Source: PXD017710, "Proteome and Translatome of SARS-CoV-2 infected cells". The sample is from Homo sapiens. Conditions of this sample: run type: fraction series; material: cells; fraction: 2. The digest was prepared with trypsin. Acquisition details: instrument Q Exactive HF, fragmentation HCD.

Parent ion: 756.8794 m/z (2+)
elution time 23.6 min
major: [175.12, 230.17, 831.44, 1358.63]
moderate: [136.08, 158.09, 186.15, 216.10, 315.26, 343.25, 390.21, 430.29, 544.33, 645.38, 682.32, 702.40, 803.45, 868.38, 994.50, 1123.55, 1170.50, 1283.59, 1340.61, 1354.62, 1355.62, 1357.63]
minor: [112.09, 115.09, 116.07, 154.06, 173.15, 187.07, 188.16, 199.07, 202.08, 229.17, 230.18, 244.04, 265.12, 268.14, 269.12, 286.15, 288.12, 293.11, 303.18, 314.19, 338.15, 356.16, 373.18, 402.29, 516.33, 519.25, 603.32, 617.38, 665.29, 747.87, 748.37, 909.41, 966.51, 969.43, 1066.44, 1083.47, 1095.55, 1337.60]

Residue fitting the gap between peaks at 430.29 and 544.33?
The distance between the peaks is 114.04, which fits the residue mass of asparagine (N), 114.04.

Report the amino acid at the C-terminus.
It is arginine (R).

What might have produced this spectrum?
(tmt)-LSNTGEYESQR (0.99)

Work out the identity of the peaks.
cleaved tag	230.17
b6	831.44
y1	175.12
immonium Y	136.08
y3	390.21
y10	1170.50
b1	343.25
y5	682.32
a1	315.26
a6	803.45
b5	702.40
b7	994.50
int NT	216.10
b3	544.33
y1-NH3	158.09
b2	430.29
b4	645.38
y7	868.38
b8	1123.55
a7	966.51
y8	969.43
int EY	293.11
y2-NH3	286.15
y3-NH3	373.18
y9	1083.47
immonium R-NH3	112.09
a4	617.38
y2	303.18
y4	519.25
a8	1095.55
int EY-CO	265.12
a3	516.33
p-NH3++	748.37
a2	402.29
int GE	187.07
y5-NH3	665.29
int TGE	288.12
p-H2O++	747.87
int SN	202.08
y9-NH3	1066.44